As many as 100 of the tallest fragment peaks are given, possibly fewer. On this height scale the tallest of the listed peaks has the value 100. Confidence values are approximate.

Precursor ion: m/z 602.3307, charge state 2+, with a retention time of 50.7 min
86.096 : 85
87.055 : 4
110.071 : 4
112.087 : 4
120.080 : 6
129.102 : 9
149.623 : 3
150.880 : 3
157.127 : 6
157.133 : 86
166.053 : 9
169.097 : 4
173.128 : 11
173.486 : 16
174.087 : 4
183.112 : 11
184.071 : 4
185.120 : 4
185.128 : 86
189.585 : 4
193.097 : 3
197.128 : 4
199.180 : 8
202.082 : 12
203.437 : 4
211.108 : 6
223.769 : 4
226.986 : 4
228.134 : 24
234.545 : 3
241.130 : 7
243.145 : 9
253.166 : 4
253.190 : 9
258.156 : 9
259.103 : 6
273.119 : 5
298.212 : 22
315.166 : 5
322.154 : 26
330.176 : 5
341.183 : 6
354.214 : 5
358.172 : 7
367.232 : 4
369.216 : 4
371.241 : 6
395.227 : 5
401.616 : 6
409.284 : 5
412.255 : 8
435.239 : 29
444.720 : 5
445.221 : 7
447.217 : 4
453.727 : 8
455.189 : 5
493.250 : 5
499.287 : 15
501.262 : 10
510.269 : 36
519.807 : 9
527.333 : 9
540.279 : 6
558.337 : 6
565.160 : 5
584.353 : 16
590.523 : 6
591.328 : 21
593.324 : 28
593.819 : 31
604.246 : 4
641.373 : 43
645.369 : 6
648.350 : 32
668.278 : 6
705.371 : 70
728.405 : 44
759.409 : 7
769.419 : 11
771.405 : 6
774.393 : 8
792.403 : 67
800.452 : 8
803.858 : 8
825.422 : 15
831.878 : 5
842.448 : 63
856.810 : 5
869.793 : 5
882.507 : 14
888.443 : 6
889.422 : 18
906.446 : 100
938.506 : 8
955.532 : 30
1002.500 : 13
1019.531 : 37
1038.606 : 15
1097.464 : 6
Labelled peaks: 166.053 = y1, 322.154 = y2, 435.239 = y3, 591.328 = y5, 648.350 = y6, 705.371 = y7, 792.403 = y8, 906.446 = y9, 453.727 = y9 2+, 1019.531 = y10, 510.269 = y10 2+, 185.128 = b2, 298.212 = b3, 412.255 = b4, 499.287 = b5, 769.419 = b9, 882.507 = b10, 1038.606 = b11, 519.807 = b11 2+, 258.156 = y2-CH4SO, 371.241 = y3-CH4SO, 527.333 = y5-CH4SO, 584.353 = y6-CH4SO, 641.373 = y7-CH4SO, 728.405 = y8-CH4SO, 774.393 = y8-H2O, 842.448 = y9-CH4SO, 888.443 = y9-H2O, 889.422 = y9-NH3, 444.720 = y9-H2O 2+, 955.532 = y10-CH4SO, 1002.500 = y10-NH3, 501.262 = y10-H2O 2+, 395.227 = b4-NH3, 157.133 = a2, 593.324 = prec-H2O 2+, 593.819 = prec-NH3 2+, 174.087 = NS-CO internal, 184.071 = NS-H2O internal, 202.082 = NS internal, 228.134 = LN internal, 259.103 = NSG internal, 315.166 = LNS internal, 86.096 = immonium L/I, 87.055 = immonium N, 112.087 = immonium R-NH3
Candidate: ALLNSGGGVIRM[Oxidation]
Probability correct: 99%
Other possibilities: -
Chemical formula: C50H90N16O16S | Calculated monoisotopic mass: 1202.6441 Da | Error: +2.2 ppm | Share of listed intensity explained: 79% | Cleavages seen: 9 of 11 | From protein: Schlafen family member 11 (SLFN11, Q7Z7L1) | Taxon: Homo sapiens | Order taken from the database: A1-L2, G8-V9

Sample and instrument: Sample species: Homo sapiens. Sample conditions: run type: fraction series; strain: SK-N-MC expressing HLA-A*02:01; material: cells; health: Ewing sarcoma; treatment: interferon gamma; dose: 100 IU/mL; time: 24 h; extract: HLA class I peptides (bb7.2 immunoprecipitation); fraction: 2. No enzymatic digestion preceded the measurement of these peptides. Mass spectrometer Orbitrap Fusion, fragmentation HCD.